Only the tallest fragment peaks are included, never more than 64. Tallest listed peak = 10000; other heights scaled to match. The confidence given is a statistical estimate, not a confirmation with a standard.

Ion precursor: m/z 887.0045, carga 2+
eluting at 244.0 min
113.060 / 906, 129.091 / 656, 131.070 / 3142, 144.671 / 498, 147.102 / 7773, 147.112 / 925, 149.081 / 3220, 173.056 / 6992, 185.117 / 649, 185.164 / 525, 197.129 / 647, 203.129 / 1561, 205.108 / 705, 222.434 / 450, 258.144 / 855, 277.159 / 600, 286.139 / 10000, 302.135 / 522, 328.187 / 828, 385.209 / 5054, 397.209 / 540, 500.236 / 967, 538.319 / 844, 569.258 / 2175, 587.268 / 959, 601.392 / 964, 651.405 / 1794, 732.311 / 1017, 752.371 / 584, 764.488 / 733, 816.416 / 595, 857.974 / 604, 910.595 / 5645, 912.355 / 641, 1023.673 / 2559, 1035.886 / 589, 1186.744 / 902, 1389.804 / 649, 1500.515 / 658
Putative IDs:
1. [+43.0058]-EIVDSYLPVILDIIK: strong, 90%
Mods: carbamylation on the N-terminus
Elemental formula: C83H137N17O25
Monoisotopic mass: 1771.9972 Da
Explained intensity: 62%
Bond coverage: 9 of 14
Measured neutral mass: 1771.994 Da
Assigned peaks: y1 147.11, y5 601.39, y8 910.60, y9 1023.67, y10 1186.74, b1 173.06, b2 286.14, b3 385.21, b4 500.24, b5 587.27, b5-H2O 569.26, b6-H2O 732.31, a2 258.14, int. PV 197.13, int. VDS 302.14, int. IVD 328.19, int. PVILD 538.32, int. PVILDI 651.41

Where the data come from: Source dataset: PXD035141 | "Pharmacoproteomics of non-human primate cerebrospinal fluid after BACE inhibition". The sample was prepared from Macaca mulatta. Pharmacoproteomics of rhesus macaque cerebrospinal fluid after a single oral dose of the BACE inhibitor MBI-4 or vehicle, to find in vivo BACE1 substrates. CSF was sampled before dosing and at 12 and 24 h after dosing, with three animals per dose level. Experimental condition: material: cerebrospinal fluid. The protease used was trypsin. Setup: Q Exactive, HCD.